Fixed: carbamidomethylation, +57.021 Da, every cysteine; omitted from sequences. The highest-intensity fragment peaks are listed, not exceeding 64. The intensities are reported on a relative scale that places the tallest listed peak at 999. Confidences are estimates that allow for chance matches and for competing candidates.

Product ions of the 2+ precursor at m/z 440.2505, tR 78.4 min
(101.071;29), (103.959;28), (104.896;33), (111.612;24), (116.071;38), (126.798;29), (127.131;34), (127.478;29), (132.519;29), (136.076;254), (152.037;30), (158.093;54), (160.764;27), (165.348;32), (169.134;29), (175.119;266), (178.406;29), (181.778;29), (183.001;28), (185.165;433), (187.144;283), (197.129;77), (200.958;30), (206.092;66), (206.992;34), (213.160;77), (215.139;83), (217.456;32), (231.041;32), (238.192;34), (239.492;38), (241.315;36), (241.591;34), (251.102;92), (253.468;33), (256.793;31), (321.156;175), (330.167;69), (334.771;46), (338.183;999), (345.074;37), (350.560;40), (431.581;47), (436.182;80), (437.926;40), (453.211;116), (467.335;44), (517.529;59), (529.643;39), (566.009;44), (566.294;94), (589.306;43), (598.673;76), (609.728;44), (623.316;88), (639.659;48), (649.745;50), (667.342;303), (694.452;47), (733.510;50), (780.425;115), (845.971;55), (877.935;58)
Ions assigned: y2 = 338.18, a2 = 185.17, y5 = 667.34, internal-LT-CO = 187.14, y1 = 175.12, Imm-Y = 136.08, y2-NH3 = 321.16, y3 = 453.21, y6 = 780.43, y4 = 566.29, internal-LT = 215.14, y3-NH3 = 436.18, b2 = 213.16, internal-LT-H2O = 197.13, internal-TLD = 330.17, y1-NH3 = 158.09
Ranking: {"VLTLDYR": "very high"}
Calculated mass: 878.4862 Da; Mass error: +0.3 ppm; Order not fixed by the main ion series: none

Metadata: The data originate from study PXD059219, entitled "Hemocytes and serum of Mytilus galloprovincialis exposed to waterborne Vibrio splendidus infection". Organism of origin: Mytilus galloprovincialis. Experimental condition: run type: fraction series; material: hemocytes; tmt mix: 5 control and 5 Vibrio splendidus infected pools; fraction: high pH fraction 2. Peptides were generated by digestion with trypsin. Acquired on LTQ Orbitrap Elite.